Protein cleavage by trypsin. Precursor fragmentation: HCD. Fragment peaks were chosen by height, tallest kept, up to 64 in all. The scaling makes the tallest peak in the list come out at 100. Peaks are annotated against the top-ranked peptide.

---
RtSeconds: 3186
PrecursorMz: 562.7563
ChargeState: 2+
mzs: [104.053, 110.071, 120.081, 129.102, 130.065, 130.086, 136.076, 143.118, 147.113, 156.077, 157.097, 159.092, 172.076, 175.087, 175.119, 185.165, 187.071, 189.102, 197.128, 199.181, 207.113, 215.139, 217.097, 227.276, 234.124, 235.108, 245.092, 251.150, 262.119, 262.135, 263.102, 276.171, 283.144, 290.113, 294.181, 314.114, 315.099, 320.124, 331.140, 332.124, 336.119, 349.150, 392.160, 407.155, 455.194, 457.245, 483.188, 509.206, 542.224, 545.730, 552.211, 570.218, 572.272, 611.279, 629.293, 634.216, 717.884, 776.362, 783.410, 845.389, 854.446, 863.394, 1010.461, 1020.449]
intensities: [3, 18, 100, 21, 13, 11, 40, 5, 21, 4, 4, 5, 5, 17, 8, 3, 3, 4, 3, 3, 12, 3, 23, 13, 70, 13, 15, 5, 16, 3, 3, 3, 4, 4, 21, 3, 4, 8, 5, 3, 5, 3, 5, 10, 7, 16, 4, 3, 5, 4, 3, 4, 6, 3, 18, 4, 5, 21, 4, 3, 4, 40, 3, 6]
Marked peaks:
120.081 imm(F)
234.124 a2
863.394 y7
136.076 imm(Y)
217.097 internal FS-H2O
776.362 y6
294.181 y2
147.113 y1
129.102 y1-H2O
629.293 y5
457.245 y3
262.119 b2
245.092 b2-NH3
235.108 internal FS
207.113 internal FS-CO
130.086 y1-NH3
407.155 internal SFGD
320.124 internal FGD
572.272 y4
336.119 internal GDY
331.140 b3-H2O
483.188 internal FGDY
276.171 y2-H2O
349.150 b3
1010.461 y8
845.389 y7-H2O
332.124 b3-NH3
611.279 y5-H2O
Shortlist: {"NFSFGDYFK": "99%"}
Elemental formula: C55H69N11O15; Share of listed intensity explained: 73%; Cleavages seen: 8 of 8; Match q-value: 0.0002; Neutral mass: 1123.498 Da; Termini: one end was not made by the enzyme